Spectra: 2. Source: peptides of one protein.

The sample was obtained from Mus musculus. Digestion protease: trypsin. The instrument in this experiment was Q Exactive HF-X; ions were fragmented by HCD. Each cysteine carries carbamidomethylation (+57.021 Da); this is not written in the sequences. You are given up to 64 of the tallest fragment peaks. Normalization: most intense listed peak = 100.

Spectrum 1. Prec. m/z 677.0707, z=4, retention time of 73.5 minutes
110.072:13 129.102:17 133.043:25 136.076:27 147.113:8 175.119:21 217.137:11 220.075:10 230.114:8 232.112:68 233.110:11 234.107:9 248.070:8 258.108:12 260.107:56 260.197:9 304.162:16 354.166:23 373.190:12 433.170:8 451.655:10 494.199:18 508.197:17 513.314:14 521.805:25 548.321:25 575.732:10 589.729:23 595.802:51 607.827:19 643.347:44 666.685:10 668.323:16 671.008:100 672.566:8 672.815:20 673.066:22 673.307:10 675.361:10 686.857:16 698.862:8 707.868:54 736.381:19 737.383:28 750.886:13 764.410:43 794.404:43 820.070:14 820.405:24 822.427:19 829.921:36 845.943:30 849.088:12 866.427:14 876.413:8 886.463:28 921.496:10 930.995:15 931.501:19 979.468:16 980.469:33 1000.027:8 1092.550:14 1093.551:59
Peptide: CSCYHHGLYLEAGDVILRQEER
Posterior probability: 99%
Peaks accounted for:
ion	m/z
immonium H	110.072
a1	133.043
immonium Y	136.076
y1	175.119
a2	220.075
b2	248.070
int(EAG)	258.108
y2	304.162
b7(2+)	451.655
b8(2+)	508.197
y8(2+)	521.805
b9(2+)	589.729
y10(2+)	607.827
y11(2+)	643.347
y17(3+)	666.685
parent-18(4+)	672.566
parent-17(4+)	672.815
parent-17(4+)+i	673.066
y12-18(2+)	698.862
y12(2+)	707.868
y13(2+)	764.410
y20(3+)	820.070
y20(3+)+i	820.405
y14(2+)	845.943
y21(3+)	849.088
y16(2+)	930.995
y16(2+)+i	931.501
Likely co-fragmented peptide: CVLNEGMPIYR, charge 2, m/z 676.33; its peaks: b2 260.107, b3 373.190, y4 548.321, y6 736.381, y8 979.468, y9 1092.550

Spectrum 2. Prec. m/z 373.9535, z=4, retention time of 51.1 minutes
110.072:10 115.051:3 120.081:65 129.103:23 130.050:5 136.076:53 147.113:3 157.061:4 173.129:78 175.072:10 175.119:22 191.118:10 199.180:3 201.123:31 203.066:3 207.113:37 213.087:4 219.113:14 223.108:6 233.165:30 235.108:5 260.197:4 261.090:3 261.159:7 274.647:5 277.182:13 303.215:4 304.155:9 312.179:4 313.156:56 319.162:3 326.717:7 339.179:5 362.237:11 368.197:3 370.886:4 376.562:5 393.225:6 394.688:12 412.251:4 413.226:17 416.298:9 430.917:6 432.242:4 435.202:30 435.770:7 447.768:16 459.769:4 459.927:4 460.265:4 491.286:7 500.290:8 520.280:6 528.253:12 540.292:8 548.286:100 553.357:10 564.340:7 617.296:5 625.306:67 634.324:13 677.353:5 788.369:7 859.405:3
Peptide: DSYKEFAVHLKR
Posterior probability: 99%
Peaks accounted for:
ion	m/z
immonium H	110.072
immonium F	120.081
immonium Y	136.076
a2	175.072
y1	175.119
b2	203.066
y4(2+)	277.182
y2	303.215
y5(2+)	326.717
y6(2+)	362.237
y9(3+)	376.562
y3	416.298
y10(3+)	430.917
y7(2+)	435.770
y11(3+)	459.927
y11(3+)+i	460.265
y8-18(2+)	491.286
y8(2+)	500.290
y4	553.357
y9(2+)	564.340
Likely co-fragmented peptide: LFAYPDTHR, charge 3, m/z 373.86; its peaks: b2 261.159, y2 312.179, y3 413.226, y4 528.253, y5 625.306, y6 788.369, y7 859.405

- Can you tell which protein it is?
  Mucin-2 (Muc2, Q80Z19).